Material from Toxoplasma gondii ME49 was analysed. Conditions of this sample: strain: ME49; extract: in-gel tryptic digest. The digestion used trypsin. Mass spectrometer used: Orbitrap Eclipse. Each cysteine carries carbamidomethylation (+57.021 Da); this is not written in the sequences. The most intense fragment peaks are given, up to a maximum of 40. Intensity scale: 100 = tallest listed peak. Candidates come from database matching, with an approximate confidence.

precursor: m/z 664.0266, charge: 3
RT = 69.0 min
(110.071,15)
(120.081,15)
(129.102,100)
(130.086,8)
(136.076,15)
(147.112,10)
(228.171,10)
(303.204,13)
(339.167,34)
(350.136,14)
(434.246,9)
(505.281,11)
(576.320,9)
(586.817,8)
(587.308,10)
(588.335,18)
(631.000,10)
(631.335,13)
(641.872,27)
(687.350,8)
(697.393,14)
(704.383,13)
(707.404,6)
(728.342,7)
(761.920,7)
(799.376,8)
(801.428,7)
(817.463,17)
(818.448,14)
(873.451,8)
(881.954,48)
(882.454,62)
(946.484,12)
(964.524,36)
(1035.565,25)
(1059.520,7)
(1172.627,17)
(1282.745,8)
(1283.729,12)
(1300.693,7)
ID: VKGEYIQHAFIQAAMGVK, 99%
Mods: none
Chemical formula: C91H144N24O24S
Calculated mass: 1989.0506 Da
Mass error: +3.7 ppm
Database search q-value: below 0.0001
Protein match: Eukaryotic translation initiation factor 5B (TGME49_214270, S8GDQ5)
Position in protein: 841-858
Organism: Toxoplasma gondii
Order taken from the database: G3-I6, G16-V17
Marked peaks: Imm-H (110.07), Imm-F (120.08), y1-H2O (129.10), y1-NH3 (130.09), Imm-Y (136.08), y1 (147.11), b2 (228.17), y3 (303.20), GEY internal (350.14), y4 (434.25), y5 (505.28), y6 (576.32), y11²⁺ (586.82), b10²⁺ (587.31), y17³⁺ (631.00), y17³⁺ iso1 (631.34), y7-NH3 (687.35), y7 (704.38), y8 (817.46), b7 (818.45), y16-NH3²⁺ (873.45), y16²⁺ (881.95), y16²⁺ iso1 (882.45), y9 (964.52), y10 (1035.57), y11 (1172.63), y12 (1300.69)